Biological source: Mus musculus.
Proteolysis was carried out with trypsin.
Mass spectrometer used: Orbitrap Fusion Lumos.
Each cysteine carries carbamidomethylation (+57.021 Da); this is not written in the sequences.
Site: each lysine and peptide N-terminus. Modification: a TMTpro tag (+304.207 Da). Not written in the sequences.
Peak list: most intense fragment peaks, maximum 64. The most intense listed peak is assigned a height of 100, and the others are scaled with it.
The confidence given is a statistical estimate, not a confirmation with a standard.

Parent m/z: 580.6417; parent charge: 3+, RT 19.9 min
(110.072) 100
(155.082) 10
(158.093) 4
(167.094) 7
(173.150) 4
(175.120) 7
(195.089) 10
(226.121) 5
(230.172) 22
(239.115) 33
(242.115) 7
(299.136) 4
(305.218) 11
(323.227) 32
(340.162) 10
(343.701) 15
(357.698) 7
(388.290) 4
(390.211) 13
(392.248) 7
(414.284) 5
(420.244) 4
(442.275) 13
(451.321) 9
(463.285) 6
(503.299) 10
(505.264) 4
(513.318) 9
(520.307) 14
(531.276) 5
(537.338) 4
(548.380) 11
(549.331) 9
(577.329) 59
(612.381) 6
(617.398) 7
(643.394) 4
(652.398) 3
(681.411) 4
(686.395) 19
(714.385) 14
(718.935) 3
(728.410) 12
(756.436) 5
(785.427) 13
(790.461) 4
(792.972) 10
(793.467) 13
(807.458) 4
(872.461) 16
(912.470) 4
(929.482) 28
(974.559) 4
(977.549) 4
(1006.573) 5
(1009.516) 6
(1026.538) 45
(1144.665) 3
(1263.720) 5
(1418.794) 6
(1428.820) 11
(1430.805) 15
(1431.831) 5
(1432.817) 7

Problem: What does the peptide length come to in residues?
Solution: Residue count: 16.

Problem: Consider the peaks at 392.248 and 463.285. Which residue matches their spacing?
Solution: Gap 71.037: alanine (A), residue mass 71.037.

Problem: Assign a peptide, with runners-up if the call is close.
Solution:
- SAGGHPGSGPQLGTGR [99%]

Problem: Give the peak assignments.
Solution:
110.072	immonium H
577.329	b4
1026.538	y11
929.482	y10
686.395	a5
872.461	y9
520.307	b3
714.385	b5
390.211	y4
785.427	y8
728.410	y7
305.218	intact tag
195.089	int. GH
503.299	y5
155.082	int. PG
549.331	a4
392.248	b1
242.115	int. PGS
357.698	b5(2+)
167.094	int. GH-CO
175.120	y1
463.285	b2
1009.516	y11-NH3
226.121	int. PQ
299.136	int. PGSG
505.264	y11-NH3(2+)
158.093	y1-NH3